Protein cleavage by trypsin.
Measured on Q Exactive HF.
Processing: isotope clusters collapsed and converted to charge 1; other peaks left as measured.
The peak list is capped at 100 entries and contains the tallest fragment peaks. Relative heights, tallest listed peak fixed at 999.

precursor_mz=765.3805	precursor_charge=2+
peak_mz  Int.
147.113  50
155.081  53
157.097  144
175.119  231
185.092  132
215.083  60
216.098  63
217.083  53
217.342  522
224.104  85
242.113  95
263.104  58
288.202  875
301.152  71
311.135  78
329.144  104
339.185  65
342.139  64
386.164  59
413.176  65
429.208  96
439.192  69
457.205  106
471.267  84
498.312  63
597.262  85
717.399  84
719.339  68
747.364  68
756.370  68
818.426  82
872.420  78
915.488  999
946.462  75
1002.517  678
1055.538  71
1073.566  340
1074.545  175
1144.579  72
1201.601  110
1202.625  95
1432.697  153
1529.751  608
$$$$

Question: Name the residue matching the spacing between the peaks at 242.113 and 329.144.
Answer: The gap is 87.031, which matches serine (S), residue mass 87.032.

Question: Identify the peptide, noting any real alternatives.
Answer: PSGSGAASPTGSAVDIR (99%)

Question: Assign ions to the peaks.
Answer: a2 = 157.097 | y1 = 175.119 | b2 = 185.092 | int SGA = 216.098 | b3-H2O = 224.104 | b3 = 242.113 | y2 = 288.202 | a4 = 301.152 | b4-H2O = 311.135 | b4 = 329.144 | b5 = 386.164 | a6 = 429.208 | b6-H2O = 439.192 | b6 = 457.205 | b8-H2O = 597.262 | y7 = 717.399 | prec-H2O^2 = 756.370 | y8 = 818.426 | y9 = 915.488 | y10 = 1002.517 | y11-H2O = 1055.538 | y11 = 1073.566 | y12 = 1144.579 | y13 = 1201.601 | y16 = 1432.697 | prec = 1529.751

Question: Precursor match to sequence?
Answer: Theoretical m/z = 765.3814, thus error = -1.1 ppm.

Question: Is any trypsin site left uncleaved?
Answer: Zero.

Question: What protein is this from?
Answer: Neuroblast differentiation-associated protein AHNAK (AHNAK, Q09666), residues 209 to 225.